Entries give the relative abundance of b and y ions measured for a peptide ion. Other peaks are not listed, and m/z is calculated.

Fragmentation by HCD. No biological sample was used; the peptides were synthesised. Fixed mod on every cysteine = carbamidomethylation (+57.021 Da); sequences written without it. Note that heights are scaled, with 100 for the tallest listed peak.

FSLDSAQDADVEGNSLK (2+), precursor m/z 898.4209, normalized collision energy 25
147.113	11	y1
235.108	30	b2
260.197	7	y2
347.229	12	y3
348.192	3	b3
461.272	7	y4
463.219	38	b4
518.293	44	y5
550.251	15	b5
588.281	2	y11^2
621.288	13	b6
647.336	43	y6
724.829	3	y14^2
746.404	28	y7
749.346	16	b7
781.371	29	y15^2
824.887	10	y16^2
861.431	51	y8
864.373	12	b8
932.468	56	y9
935.411	7	b9
1047.495	100	y10
1050.438	9	b10
1149.506	7	b11
1175.554	92	y11
1246.591	61	y12
1278.548	6	b12
1333.623	59	y13
1448.650	55	y14
1536.645	2	b15
1561.734	10	y15

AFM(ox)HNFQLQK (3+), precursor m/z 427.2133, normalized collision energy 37
147.113	100	y1
219.113	25	b2
252.107	72	b4^2
275.171	47	y2
366.148	12	b3
382.663	7	b6^2
388.255	65	y3
389.216	7	y6^2
457.746	43	y7^2
516.314	22	y4
531.263	12	y8^2
617.250	21	b5
663.382	29	y5
764.318	12	b6
777.425	50	y6
892.377	3	b7
914.484	26	y7

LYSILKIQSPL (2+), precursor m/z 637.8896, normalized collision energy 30
132.102	4	y1
229.155	100	y2
277.155	35	b2
316.187	26	y3
364.187	20	b3
444.245	3	y4
477.271	6	b4
557.329	2	y5
572.342	5	b10^2
590.355	4	b5
685.424	18	y6
718.450	4	b6
798.508	26	y7
831.534	8	b7
911.592	8	y8
959.592	8	b8
998.624	40	y9
1046.625	12	b9
1161.688	3	y10

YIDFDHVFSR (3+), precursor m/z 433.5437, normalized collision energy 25
175.119	1	y1
262.151	2	y2
277.155	5	b2
323.177	9	y5^2
380.690	7	y6^2
409.219	11	y3
454.225	14	y7^2
508.288	10	y4
511.738	100	y8^2
568.280	30	y9^2
645.347	5	y5
760.374	4	y6
907.442	1	y7

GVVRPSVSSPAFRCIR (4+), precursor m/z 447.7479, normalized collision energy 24
157.097	4	b2
307.169	2	y7^3
447.586	3	b13^3
448.234	9	y3
460.250	7	y7^2
503.766	3	y8^2
511.609	6	y13^3
538.624	3	b15^3
544.631	100	y14^3
547.282	14	y9^2
596.352	3	b6
688.859	2	y12^2
695.420	1	b7

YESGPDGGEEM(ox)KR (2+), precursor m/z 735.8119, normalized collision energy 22
175.119	5	y1
293.113	12	b2
380.145	4	b3
450.249	4	y3
517.732	6	y9^2
546.243	17	y10^2
579.292	4	y4
589.759	100	y11^2
649.246	26	b6
654.280	8	y12^2
765.356	4	y6
822.377	36	y7
892.332	3	b9
1034.457	9	y9
1091.479	4	y10
1178.511	11	y11
1296.505	2	b12

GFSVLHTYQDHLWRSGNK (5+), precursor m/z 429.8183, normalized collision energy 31
147.113	43	y1
205.097	39	b2
261.156	9	y2
292.129	9	b3
318.177	4	y3
333.182	22	y8^3
374.198	17	y6^2
405.209	17	y4
430.741	48	y7^2
468.565	9	y11^3
499.270	65	y8^2
502.248	13	y12^3
547.934	83	y13^3
556.783	30	y9^2
561.310	26	y5
585.629	22	y14^3
620.813	30	y10^2
702.344	52	y11^2
747.390	100	y6
752.868	91	y12^2
821.398	17	y13^2
860.474	52	y7
997.533	17	y8
1112.560	13	y9

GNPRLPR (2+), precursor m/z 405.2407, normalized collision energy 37
172.072	41	b2
175.119	100	y1
272.172	52	y2
319.708	59	y5^2
376.730	7	y6^2
385.256	57	y3
425.226	39	b4
538.310	8	b5
638.410	8	y5